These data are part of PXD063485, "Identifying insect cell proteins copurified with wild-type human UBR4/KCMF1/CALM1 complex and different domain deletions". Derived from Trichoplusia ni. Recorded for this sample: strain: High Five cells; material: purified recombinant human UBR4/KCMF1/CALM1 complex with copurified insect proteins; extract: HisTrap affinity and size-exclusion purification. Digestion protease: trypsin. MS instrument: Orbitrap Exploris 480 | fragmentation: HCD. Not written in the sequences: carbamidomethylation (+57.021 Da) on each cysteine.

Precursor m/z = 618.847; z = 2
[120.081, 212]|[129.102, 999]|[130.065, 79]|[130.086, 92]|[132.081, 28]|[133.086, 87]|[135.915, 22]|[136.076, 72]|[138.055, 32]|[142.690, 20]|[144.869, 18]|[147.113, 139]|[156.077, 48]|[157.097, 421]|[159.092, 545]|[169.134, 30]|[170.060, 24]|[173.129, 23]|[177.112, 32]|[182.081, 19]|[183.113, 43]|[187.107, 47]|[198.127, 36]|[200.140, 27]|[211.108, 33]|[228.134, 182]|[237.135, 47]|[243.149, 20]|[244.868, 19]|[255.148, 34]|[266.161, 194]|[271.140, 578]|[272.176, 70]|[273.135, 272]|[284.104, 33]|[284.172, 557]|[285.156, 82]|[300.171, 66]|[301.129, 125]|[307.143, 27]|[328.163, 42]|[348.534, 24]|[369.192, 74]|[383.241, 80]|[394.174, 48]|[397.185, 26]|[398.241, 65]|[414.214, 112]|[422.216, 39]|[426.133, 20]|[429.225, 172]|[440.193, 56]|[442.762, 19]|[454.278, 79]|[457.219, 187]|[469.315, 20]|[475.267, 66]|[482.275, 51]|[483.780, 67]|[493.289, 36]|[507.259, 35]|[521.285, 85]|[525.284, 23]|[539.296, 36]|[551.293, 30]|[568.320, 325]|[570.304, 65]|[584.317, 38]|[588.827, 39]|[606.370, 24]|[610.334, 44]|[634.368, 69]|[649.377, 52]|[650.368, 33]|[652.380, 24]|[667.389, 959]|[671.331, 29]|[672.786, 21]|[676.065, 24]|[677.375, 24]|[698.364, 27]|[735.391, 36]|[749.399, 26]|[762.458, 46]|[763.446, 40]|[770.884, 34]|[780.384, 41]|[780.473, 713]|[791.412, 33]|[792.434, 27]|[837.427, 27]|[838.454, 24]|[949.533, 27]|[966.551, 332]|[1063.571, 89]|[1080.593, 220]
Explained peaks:
147.113 → y1 +K
284.172 → y2 +H
383.241 → y3 +V
454.278 → y4 +A
568.320 → y5 +N
667.389 → y6 +V
780.473 → y7 +I
966.551 → y8 +W
483.780 → y8^2+
1080.593 → y9 +N
157.097 → b1 +(+43.01)-I
271.140 → b2 +N
457.219 → b3 +W
570.304 → b4 +I
130.086 → y1-NH3
266.161 → y2-H2O
551.293 → y5-NH3
650.368 → y6-NH3
763.446 → y7-NH3
949.533 → y8-NH3
475.267 → y8-NH3^2+
1063.571 → y9-NH3
440.193 → b3-NH3
837.427 → b7-NH3
129.102 → a1
429.225 → a3
610.334 → precursor-NH3^2+
237.135 → int VH
272.176 → int WI-CO
273.135 → int NW-CO
285.156 → int VNA
300.171 → int WI
301.129 → int NW
398.241 → int IVNA
414.214 → int NWI
422.216 → int NAVH
159.092 → imm. W
Proposed sequence: (+43.01)-INWIVNAVHK
Confidence: strong, 85%
Alternatives: something else (very weak, 15%)
Modified residues: carbamylation on the N-terminus
Calculated mass: 1235.6775 Da
Matched intensity: 77%
Bond coverage: 9 of 9
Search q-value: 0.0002
Residues whose order the peaks leave open: none